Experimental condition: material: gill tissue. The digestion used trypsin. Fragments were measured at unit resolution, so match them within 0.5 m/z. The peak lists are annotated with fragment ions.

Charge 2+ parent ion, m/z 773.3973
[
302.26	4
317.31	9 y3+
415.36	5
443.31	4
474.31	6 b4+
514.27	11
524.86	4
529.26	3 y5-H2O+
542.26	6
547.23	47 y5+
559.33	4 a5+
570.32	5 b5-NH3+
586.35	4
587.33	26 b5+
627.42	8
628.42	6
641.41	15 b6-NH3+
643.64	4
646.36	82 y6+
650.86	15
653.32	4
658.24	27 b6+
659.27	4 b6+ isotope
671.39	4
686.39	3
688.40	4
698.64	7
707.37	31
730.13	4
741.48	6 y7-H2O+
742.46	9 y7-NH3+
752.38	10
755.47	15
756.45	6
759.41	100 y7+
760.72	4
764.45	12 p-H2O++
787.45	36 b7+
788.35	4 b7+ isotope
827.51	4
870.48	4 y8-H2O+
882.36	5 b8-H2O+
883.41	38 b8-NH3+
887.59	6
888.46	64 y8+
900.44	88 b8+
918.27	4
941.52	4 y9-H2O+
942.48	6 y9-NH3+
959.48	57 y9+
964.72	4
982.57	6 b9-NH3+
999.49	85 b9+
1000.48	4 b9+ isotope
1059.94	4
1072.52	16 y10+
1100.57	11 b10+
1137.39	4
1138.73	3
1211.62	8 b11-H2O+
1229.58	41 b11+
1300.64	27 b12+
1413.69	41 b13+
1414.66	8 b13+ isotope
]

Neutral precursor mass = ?
1544.780 Da, which is the difference m/z − 1.00728 multiplied by 2.

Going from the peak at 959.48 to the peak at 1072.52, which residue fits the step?
They sit 113.04 apart, and that matches leucine or isoleucine (L/I) (residue mass 113.08).

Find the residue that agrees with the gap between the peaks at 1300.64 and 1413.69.
Subtraction gives 113.05, which matches the residue mass of leucine or isoleucine (L/I) (113.08).

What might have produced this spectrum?
VENMLAEIVTEALN (prob. 99%)

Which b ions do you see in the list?
b4, b5, b6, b7, b8, b9, b10, b11, b12 and b13.

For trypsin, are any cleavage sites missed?
None.

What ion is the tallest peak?
That's y7+ at m/z 759.41, in other words the last 7 residues (IVTEALN), charge 1+.

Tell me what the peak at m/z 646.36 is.
You are looking at y6+ at m/z 646.36, which corresponds to the last 6 residues (VTEALN), charge 1+.